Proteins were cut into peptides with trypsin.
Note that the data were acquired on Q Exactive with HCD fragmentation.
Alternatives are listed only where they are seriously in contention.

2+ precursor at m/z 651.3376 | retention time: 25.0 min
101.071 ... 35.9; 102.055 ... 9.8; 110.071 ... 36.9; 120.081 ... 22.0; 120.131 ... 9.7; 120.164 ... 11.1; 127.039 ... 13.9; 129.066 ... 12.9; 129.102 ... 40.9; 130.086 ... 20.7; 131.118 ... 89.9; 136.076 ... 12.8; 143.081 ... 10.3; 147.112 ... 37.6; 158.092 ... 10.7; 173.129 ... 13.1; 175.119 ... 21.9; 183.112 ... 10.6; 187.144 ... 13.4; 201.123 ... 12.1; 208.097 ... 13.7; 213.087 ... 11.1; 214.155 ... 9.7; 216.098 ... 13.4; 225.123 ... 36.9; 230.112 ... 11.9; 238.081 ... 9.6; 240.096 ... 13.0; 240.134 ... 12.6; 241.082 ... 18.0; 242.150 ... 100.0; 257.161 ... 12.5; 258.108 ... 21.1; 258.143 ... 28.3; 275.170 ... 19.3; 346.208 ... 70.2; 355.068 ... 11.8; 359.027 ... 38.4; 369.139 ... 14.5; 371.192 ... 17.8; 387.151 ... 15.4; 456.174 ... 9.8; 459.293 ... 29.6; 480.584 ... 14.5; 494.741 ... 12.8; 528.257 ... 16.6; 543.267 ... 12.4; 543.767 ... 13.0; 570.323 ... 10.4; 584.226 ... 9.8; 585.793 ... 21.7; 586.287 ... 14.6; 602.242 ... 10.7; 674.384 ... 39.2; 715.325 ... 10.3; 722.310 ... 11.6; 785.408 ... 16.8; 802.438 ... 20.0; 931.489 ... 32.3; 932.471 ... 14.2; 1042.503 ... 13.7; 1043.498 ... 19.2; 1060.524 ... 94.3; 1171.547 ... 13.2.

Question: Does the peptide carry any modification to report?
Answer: Modifications to report: none.

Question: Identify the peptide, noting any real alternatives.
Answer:
* LQEEQSQIAQK | 99%

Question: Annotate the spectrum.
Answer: imm Q = 101.07, imm E = 102.06, y1-H2O = 129.10, y1-NH3 = 130.09, y1 = 147.11, a2 = 214.16, internal QS = 216.10, b2-NH3 = 225.12, internal QE-CO = 230.11, internal QE-H2O = 240.10, b2 = 242.15, y2-H2O = 257.16, internal QE = 258.11, y2-NH3 = 258.14, y2 = 275.17, y3 = 346.21, internal QEE-H2O = 369.14, b3 = 371.19, internal QEE = 387.15, y4 = 459.29, y5-NH3 = 570.32, y10-H2O^2+ = 585.79, y10-NH3^2+ = 586.29, y6 = 674.38, b6 = 715.33, y7-NH3 = 785.41, y7 = 802.44, y8 = 931.49, y9-NH3 = 1043.50, y9 = 1060.52, y10-NH3 = 1171.55

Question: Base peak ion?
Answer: The ion b2 accounts for m/z 242.150: the first 2 residues (LQ), charge 1+.

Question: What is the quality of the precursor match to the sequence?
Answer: Expected m/z 651.3384; deviation -1.3 ppm.